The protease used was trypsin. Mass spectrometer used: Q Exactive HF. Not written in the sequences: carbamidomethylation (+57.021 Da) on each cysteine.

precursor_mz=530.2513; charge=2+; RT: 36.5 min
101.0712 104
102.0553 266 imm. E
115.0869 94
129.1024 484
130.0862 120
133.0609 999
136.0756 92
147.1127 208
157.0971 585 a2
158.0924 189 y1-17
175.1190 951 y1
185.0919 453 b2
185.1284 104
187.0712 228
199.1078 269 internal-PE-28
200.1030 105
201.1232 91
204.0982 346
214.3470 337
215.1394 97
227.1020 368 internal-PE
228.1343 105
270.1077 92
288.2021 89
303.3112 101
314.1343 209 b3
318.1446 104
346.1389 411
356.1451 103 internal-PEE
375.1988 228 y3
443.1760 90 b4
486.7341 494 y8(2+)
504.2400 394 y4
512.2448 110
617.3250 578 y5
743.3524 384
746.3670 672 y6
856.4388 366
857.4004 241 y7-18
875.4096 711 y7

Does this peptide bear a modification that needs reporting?
Nope.

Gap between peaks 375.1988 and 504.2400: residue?
Measured gap 129.0412 versus residue mass 129.0426: a match to glutamate (E).

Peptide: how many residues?
A total of 9 residues.

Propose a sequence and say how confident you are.
SPEEIEAER
Confidence in the match: 0.99